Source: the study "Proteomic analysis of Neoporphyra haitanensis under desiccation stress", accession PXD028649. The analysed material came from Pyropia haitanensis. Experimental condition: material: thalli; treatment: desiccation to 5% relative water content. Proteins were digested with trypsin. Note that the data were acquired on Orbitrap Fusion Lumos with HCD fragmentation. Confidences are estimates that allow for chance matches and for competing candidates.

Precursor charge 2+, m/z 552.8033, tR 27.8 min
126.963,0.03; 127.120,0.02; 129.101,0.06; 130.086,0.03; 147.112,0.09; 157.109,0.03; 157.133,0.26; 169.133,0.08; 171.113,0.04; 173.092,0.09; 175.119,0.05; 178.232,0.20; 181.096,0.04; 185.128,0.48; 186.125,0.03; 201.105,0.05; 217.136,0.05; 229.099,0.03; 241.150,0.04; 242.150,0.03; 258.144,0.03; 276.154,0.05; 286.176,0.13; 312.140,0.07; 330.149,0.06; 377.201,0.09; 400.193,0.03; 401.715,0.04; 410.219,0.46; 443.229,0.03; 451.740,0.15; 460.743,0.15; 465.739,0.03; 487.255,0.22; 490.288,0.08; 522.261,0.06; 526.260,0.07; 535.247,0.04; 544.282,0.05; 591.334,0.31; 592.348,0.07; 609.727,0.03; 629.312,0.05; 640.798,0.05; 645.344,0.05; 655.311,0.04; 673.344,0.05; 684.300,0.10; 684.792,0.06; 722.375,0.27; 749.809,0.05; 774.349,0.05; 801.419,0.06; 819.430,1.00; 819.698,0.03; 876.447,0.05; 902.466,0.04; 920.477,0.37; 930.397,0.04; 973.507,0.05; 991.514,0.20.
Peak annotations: 147.112 [y1] | 276.154 [y2] | 377.201 [y3] | 490.288 [y4] | 591.334 [y5] | 722.375 [y6] | 819.430 [y7] | 410.219 [y7 2+] | 920.477 [y8] | 460.743 [y8 2+] | 991.514 [y9] | 185.128 [b2] | 286.176 [b3] | 129.101 [y1-H2O] | 130.086 [y1-NH3] | 258.144 [y2-H2O] | 801.419 [y7-H2O] | 902.466 [y8-H2O] | 451.740 [y8-H2O 2+] | 973.507 [y9-H2O] | 487.255 [y9-H2O 2+] | 157.133 [a2] | 544.282 [prec-NH3 2+] | 173.092 [int. AT] | 201.105 [int. PM-CO] | 229.099 [int. PM] | 312.140 [int. TPM-H2O] | 330.149 [int. TPM]
Peptide call: IATPMTLTEK, almost certain, 99%
Molecular formula: C48H85N11O16S
Bond coverage: 9 of 9
Protein: Uncharacterized protein (I4F81_005985, A0ACC3BZZ0)
Protein positions: 66-75
Order not fixed by the main ion series: none